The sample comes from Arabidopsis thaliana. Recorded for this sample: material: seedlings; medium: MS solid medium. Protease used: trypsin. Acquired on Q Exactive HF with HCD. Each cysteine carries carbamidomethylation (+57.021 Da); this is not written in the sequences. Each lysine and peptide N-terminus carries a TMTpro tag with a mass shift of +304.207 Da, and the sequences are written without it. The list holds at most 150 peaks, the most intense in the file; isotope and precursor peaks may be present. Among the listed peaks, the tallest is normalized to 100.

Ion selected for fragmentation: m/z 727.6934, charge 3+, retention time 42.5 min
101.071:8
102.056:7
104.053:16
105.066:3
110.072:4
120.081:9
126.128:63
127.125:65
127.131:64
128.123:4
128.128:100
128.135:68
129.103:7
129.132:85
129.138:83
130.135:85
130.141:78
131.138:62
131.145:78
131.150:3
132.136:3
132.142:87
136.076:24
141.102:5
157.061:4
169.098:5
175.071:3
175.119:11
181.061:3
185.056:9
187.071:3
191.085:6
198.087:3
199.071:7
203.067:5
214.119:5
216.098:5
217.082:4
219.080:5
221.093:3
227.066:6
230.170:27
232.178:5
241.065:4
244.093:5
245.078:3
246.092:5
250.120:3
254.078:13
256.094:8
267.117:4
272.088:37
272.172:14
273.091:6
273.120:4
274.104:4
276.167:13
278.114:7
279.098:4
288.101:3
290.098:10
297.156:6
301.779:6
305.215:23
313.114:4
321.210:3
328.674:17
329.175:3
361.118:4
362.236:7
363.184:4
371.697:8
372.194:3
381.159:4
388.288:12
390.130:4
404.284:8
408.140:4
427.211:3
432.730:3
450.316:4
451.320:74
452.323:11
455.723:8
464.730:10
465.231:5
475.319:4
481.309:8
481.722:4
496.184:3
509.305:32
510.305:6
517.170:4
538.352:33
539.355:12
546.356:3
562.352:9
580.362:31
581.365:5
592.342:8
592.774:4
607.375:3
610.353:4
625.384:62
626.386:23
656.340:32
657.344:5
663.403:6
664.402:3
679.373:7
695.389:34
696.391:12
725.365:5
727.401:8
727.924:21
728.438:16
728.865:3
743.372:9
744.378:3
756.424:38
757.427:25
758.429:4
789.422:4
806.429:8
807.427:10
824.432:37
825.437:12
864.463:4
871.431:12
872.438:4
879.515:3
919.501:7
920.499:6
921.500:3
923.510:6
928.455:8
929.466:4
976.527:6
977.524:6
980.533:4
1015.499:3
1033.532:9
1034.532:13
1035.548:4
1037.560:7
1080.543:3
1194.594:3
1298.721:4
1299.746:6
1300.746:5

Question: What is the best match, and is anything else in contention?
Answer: GFM(+15.99)SQGSEGGVEDEK
Conf.: high

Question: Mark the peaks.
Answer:
imm(Q) 101.071
imm(E) 102.056
imm(M) 104.053
imm(F) 120.081
tag reporter 126.128
tag reporter 127.125
tag reporter 127.131
tag reporter 128.123
tag reporter 128.128
tag reporter 128.135
tag reporter 129.132
tag reporter 129.138
tag reporter 130.135
tag reporter 130.141
tag reporter 131.138
tag reporter 131.145
tag reporter 131.150
tag reporter 132.136
tag reporter 132.142
int GGV 214.119
int EGG 244.093
int GSE-H2O 256.094
int SQG 273.120
int GSE 274.104
cleaved tag 305.215
b1 362.236
y1 451.320
y1 M+1 452.323
a2 481.309
b2 509.305
b2 M+1 510.305
y2-H2O 562.352
y2 580.362
y2 M+1 581.365
b3-CH4SO 592.342
b3 656.340
b3 M+1 657.344
b4-CH4SO 679.373
y3 695.389
y3 M+1 696.391
b4-H2O 725.365
b4 743.372
b4 M+1 744.378
y4-H2O 806.429
b5-CH4SO 807.427
y4 824.432
y4 M+1 825.437
b5 871.431
b5 M+1 872.438
b6 928.455
b6 M+1 929.466

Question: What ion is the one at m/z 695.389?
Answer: The ion y3 accounts for m/z 695.389: the last 3 residues (DEK), charge 1+.

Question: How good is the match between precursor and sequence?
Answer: Against the calculated m/z of 727.6924, the error is +1.4 ppm.

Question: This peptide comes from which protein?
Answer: Transmembrane protein (At2g23940, A0A5S9X0K8), residues 136 to 150 (shared; other genes: 1).

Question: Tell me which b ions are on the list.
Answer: b1, b2, b3, b4, b5 and b6.